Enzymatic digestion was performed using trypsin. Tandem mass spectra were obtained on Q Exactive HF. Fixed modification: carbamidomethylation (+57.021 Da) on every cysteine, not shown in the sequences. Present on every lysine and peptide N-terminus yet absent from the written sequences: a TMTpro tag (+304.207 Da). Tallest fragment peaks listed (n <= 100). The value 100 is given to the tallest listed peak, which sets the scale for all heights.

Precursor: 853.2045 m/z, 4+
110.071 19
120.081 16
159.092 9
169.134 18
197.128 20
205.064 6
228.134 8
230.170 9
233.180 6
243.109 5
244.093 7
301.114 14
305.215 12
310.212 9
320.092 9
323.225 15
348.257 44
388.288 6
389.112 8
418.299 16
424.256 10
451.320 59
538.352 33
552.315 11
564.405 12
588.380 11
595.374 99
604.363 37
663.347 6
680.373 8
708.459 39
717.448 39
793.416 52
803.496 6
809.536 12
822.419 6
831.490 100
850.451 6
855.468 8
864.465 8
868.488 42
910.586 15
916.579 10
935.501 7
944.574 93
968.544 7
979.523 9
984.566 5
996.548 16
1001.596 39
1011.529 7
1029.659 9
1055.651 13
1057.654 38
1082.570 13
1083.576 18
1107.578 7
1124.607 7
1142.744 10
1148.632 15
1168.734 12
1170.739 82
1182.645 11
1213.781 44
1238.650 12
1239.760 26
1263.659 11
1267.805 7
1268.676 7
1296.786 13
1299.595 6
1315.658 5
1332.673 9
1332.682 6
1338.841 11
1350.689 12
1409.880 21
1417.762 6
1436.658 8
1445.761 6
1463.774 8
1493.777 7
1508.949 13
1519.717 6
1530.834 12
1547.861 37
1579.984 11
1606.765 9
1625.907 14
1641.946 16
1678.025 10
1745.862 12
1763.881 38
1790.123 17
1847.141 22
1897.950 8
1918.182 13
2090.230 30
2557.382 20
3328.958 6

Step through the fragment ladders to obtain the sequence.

Since the precursor at m/z 853.2045 has charge 4+, its neutral mass is 3408.789 Da.

Start at 19.018 (water plus a proton) and follow the y series from the C-terminus:
y1 451.320: +432.302 = K(+304.21)
y2 538.352: +87.032 = S
y3 595.374: +57.022 = G
y4 708.459: +113.085 = L/I
y5 868.488: +160.029 = C(+57.02)
y6 996.548: +128.060 = Q
y7 1124.607: +128.059 = Q
y8 1238.650: +114.043 = N
y 1547.861: +309.211 = a gap, not read here
Delta (MH+ - last y): 1861.94 = a gap, not read here

From the N-terminus, the b series, with one proton (1.007) as its origin:
b1 418.299: +417.292 = L/I with the terminal +304.21
b 604.363: +186.064 = perhaps W, or A + D, or E + G (order unknown)
b 717.448: +113.085 = L/I
b 831.490: +114.042 = N
b 944.574: +113.084 = L/I
b 1001.596: +57.022 = G
b 1148.632: +147.036 = M(+15.99)
b 1263.659: +115.027 = D
b 1350.689: +87.030 = S
b 1463.774: +113.085 = L/I
b 1763.881: +300.107 = perhaps H + Y, or N + W (order unknown)

Joining the ladders at b 1763.881 and y 1547.861: 99.06 = V

Result: L[gap 186.064]LNLGM[Oxidation]DSL[gap 300.107]V[gap 309.211]NQQCLGSK, incomplete where a mass is shown. L is written for L/I.

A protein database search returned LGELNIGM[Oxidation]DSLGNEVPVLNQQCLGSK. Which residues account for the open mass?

- GE: calculated 186.064, observed 186.064
- GNE: calculated 300.107, observed 300.107
- PVL: calculated 309.205, observed 309.211
Total: 3408.788 Da calculated, 3408.789 Da from the precursor.

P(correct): 0.99
Fragment ions: 169.134: internal-VP-CO; 197.128: internal-VP; 205.064: internal-GM[Oxidation]; 228.134: internal-LN; 243.109: internal-NQ; 244.093: internal-NE; 301.114: internal-GNE; 305.215: whole tag; 310.212: internal-PVL; 320.092: internal-GM[Oxidation]D; 418.299: b1; 424.256: internal-PVLN; 451.320: y1; 538.352: y2; 552.315: internal-PVLNQ; 595.374: y3; 604.363: b3; 680.373: internal-PVLNQQ; 708.459: y4; 717.448: b4; 803.496: a5; 831.490: b5; 868.488: y5; 916.579: a6; 944.574: b6; 979.523: y6-NH3; 984.566: b7-NH3; 996.548: y6; 1001.596: b7; 1107.578: y7-NH3; 1124.607: y7; 1148.632: b8; 1238.650: y8; 1263.659: b9; 1332.682: b10-H2O; 1350.689: b10; 1445.761: b11-H2O; 1463.774: b11; 1530.834: y11-NH3; 1547.861: y11; 1745.862: b14-H2O; 1763.881: b14